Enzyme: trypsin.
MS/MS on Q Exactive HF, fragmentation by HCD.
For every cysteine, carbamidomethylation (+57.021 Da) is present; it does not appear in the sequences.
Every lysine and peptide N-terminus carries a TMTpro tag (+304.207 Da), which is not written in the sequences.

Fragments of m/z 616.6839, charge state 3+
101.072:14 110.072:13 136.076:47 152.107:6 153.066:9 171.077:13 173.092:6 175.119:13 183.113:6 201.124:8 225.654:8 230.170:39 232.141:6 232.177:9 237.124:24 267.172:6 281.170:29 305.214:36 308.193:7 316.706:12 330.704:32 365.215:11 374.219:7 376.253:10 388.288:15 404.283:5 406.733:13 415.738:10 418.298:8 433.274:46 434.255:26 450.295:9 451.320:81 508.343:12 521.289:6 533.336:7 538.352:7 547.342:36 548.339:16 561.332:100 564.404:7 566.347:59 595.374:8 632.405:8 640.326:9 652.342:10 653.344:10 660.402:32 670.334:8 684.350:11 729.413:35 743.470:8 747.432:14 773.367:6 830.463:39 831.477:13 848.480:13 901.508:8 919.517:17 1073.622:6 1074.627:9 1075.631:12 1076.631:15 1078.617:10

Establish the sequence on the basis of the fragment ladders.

The precursor's neutral mass is 1847.030 Da, given m/z 616.6839 and charge 3+.

y series from the C-terminal end, starting value H2O + H+ (19.018):
y1 451.320: +432.302 = K(+304.21)
y2 566.347: +115.027 = D
y3 729.413: +163.066 = Y
y4 830.463: +101.050 = T
Spacing between the final y ion and MH+: 1017.57 = unidentified residues

b ions: N-terminus first, starting mass one proton (1.007):
b1 433.274: +432.267 = Q with the terminal +304.21
b2 561.332: +128.058 = Q
b3 660.402: +99.070 = V
b4 747.432: +87.030 = S
b5 848.480: +101.048 = T
b6 919.517: +71.037 = A

Between the cleavages of b 919.517 and y 830.463, by the precursor mass: 99.06 = V

The match is QQVSTAVTYDK (calculated mass 1847.029 Da).

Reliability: near certain
Identified fragments: y1 (451.320); y2 (566.347); y3 (729.413); y4 (830.463); b1 (433.274); b2 (561.332); b3 (660.402); b4 (747.432); b5 (848.480); b6 (919.517); y2-H2O (548.339); b6-H2O (901.508); a2 (533.336); a3 (632.405); int TA (173.092); int VT-H2O (183.113); int VT (201.124); imm. Q (101.072); imm. Y (136.076); whole tag (305.214)